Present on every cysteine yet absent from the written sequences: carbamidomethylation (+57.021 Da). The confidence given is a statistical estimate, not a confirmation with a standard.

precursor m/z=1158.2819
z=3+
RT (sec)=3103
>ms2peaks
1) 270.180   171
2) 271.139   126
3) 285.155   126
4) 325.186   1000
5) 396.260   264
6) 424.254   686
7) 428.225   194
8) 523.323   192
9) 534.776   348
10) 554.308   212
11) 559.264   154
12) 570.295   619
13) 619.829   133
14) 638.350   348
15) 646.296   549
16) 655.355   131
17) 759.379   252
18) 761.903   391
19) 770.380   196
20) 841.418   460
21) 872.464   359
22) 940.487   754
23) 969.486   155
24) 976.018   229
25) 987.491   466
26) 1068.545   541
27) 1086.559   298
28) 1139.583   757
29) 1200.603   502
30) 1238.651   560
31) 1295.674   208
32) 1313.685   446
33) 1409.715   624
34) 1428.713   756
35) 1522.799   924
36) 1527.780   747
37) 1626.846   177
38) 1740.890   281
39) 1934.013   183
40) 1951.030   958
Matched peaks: [(428.225, "y4+"), (559.264, "y5+"), (646.296, "y6+"), (759.379, "y7+"), (872.464, "y8+"), (987.491, "y9+"), (1086.559, "y10+"), (1200.603, "y11+"), (1313.685, "y12+"), (1428.713, "y13+"), (1527.780, "y14+"), (1626.846, "y15+"), (1740.890, "y16+"), (1951.030, "y18+"), (976.018, "y18++"), (270.180, "b3+"), (554.308, "b5+"), (655.355, "b6+"), (770.380, "b7+"), (841.418, "b8+"), (940.487, "b9+"), (1068.545, "b10+"), (534.776, "b10++"), (1139.583, "b11+"), (570.295, "b11++"), (1238.651, "b12+"), (619.829, "b12++"), (1295.674, "b13+"), (1409.715, "b14+"), (1522.799, "b15+"), (761.903, "b15++"), (969.486, "y9-H2O+"), (1934.013, "y18-NH3+"), (271.139, "int. VGN"), (285.155, "int. GNI"), (325.186, "int. NIP"), (424.254, "int. PINV"), (523.323, "int. PINVV"), (638.350, "int. PINVVD")]
Leading candidate: GVIFHTDAVQAVGNIPINVVDLNVDLLSMSGHK (confident)
Formula: C154H250N42O47S | Error: +1.6 ppm | Cleavages seen: 25 of 32 | Protein: Cysteine desulfurase IscS (iscS, A3DDC6) | Residues: 173-205 | Protein's organism: Acetivibrio thermocellus | Measured neutral mass: 3471.824 Da

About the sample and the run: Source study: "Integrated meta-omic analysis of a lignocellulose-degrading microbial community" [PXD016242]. Sample conditions: organism: SEM1b microbial consortium (Ruminiclostridium thermocellum, Coprothermobacter proteolyticus, Methanothermobacter thermautotrophicus and others); material: cells from culture; medium: spruce cellulose medium; time: 18 h. Digestion enzyme: trypsin. For these measurements the instrument was Q Exactive and fragmentation was done by HCD.